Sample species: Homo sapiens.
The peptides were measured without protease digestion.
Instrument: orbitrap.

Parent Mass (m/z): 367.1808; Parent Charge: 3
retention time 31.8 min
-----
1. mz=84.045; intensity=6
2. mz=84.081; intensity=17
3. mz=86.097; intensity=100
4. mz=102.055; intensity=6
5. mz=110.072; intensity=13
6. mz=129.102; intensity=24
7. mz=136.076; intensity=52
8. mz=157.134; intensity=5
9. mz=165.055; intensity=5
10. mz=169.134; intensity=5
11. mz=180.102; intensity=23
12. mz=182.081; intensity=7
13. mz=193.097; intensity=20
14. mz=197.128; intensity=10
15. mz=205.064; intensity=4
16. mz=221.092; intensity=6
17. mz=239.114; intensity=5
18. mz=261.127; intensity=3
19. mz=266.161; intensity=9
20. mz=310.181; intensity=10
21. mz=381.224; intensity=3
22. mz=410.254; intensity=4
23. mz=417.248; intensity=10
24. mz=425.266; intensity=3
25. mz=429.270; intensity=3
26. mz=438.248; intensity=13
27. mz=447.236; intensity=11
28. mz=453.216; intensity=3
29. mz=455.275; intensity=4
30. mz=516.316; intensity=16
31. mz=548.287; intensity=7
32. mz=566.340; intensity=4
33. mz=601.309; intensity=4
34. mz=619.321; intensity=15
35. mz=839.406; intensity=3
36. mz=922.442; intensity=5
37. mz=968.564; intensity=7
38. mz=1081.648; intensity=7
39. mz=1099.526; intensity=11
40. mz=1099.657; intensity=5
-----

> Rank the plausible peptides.
LM[Oxidation]GYATHKY, probability 0.99

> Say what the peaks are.
84.081  K-NH3 immonium
86.097  L/I immonium
110.072  H immonium
136.076  Y immonium
182.081  y1
193.097  internal GY-CO
197.128  b2-CH4SO
205.064  internal M[Oxidation]G
221.092  internal GY
239.114  internal TH
261.127  b2
266.161  internal HK
438.248  internal ATHK
447.236  y3
548.287  y4
601.309  y5-H2O
619.321  y5
839.406  y7
922.442  y8-CH4SO
1099.526  parent

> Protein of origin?
Interferon alpha-inducible protein 6 (IFI6, P09912), residues 114 to 122.

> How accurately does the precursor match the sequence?
Since the calculated m/z is 367.1795, the error works out to +3.4 ppm.

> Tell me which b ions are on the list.
b2.

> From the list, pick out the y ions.
y1, y3, y4, y5 and y7.